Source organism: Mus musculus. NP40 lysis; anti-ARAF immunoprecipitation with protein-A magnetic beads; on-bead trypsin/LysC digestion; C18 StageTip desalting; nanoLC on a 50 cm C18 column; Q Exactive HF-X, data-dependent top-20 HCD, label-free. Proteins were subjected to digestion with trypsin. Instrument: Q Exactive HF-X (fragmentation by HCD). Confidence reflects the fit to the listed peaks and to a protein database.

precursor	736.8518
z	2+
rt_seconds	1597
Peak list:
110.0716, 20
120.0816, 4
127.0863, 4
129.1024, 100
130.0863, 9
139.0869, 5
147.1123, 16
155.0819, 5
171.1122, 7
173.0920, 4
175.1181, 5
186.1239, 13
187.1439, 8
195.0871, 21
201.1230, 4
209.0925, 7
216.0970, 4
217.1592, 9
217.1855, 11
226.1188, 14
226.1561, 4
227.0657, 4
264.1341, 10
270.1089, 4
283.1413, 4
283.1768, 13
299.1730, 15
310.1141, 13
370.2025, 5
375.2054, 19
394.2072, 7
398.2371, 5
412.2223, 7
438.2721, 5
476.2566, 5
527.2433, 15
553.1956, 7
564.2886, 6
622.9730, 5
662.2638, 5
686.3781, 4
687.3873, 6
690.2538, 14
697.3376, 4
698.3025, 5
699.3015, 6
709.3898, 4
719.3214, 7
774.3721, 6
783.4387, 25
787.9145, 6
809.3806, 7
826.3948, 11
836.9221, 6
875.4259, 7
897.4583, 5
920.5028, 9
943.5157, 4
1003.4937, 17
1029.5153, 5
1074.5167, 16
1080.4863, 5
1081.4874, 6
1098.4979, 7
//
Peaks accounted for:
| m/z | ion |
|---|---|
| 147.1123 | y1 +K |
| 375.2054 | y3 +PM |
| 476.2566 | y4 +T |
| 686.3781 | y6 +PI |
| 783.4387 | y7 +P |
| 920.5028 | y8 +H |
| 195.0871 | b2 +GH |
| 310.1141 | b3 +D |
| 553.1956 | b6 +AGD |
| 690.2538 | b7 +H |
| 1098.4979 | b11 |
| 129.1024 | y1-H2O |
| 130.0863 | y1-NH3 |
| 1080.4863 | b11-H2O |
| 662.2638 | a7 |
| 110.0716 | imm(H) |
| 1081.4874 | b11-H2O isotope |
Proposed sequence: GHDAGDHPPITPMK
Certainty: 99%
Calculated mass: 1471.6878 Da
Explained intensity: 46%
Backbone bonds with an ion: 8 of 13
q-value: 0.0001
From protein: DNA topoisomerase 3-beta-1 (Top3b, Q9Z321)
Location: 381-394
Taxon: Mus musculus
Precursor neutral mass: 1471.689 Da
Order not shown by the fragments: G1-H2, A4-D6, P9-I10, P12-M13